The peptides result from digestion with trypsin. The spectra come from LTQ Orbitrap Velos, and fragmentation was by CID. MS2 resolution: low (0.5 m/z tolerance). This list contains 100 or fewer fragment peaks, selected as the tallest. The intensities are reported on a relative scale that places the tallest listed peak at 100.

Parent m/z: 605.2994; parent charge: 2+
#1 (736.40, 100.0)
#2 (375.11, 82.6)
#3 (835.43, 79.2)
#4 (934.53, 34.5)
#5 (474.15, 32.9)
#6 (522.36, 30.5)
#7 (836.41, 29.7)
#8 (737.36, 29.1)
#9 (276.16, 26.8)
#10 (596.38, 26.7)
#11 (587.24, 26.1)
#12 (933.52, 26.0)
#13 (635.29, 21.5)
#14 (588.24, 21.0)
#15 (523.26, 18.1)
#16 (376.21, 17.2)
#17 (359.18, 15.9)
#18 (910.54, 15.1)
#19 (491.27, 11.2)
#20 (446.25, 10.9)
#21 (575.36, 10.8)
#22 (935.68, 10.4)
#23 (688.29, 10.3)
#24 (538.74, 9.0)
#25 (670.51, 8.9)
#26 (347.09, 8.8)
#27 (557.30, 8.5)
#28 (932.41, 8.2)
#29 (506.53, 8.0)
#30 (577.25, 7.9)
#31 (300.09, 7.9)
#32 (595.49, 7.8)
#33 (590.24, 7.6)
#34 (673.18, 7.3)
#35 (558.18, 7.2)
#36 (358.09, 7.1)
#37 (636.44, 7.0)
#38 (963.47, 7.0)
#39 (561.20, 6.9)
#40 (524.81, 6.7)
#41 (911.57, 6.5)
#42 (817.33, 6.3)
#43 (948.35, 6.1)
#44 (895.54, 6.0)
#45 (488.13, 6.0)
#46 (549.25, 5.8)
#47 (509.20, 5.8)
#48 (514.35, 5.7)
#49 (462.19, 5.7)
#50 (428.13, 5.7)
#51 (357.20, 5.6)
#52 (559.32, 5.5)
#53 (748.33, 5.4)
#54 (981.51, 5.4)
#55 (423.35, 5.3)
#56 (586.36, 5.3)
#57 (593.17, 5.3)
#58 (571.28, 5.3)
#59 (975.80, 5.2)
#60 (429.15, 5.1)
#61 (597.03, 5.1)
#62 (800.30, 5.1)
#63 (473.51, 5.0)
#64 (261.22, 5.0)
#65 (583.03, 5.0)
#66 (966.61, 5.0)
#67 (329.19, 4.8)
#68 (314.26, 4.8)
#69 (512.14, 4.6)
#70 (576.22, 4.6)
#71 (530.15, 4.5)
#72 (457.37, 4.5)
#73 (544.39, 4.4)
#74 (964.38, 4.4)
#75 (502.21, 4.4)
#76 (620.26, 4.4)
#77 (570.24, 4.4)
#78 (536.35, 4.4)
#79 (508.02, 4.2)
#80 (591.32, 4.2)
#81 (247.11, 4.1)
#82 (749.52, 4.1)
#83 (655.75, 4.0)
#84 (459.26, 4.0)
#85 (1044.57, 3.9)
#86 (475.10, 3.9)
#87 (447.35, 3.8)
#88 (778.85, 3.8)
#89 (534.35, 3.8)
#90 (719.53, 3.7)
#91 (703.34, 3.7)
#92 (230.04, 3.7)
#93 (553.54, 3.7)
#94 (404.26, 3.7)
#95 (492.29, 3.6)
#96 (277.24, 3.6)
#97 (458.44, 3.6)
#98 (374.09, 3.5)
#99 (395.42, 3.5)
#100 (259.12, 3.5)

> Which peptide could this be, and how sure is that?
#1 C(cam)DVVTLFNGGK - 99%

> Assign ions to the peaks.
m/z 261.22: y_3
m/z 276.16: b_2
m/z 347.09: a_3
m/z 375.11: b_3 or y_4
m/z 446.25: a_4
m/z 474.15: b_4
m/z 475.10: b_4 M+1
m/z 522.36: y_5
m/z 557.30: b_5-H2O
m/z 575.36: b_5
m/z 576.22: b_5 M+1
m/z 596.38: p-H2O^2
m/z 635.29: y_6
m/z 636.44: y_6 M+1
m/z 688.29: b_6
m/z 736.40: y_7
m/z 737.36: y_7 M+1
m/z 835.43: y_8
m/z 836.41: y_8 M+1
m/z 932.41: b_8-NH3
m/z 934.53: y_9
m/z 935.68: y_9 M+1

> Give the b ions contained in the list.
b2, b4, b5 and b6.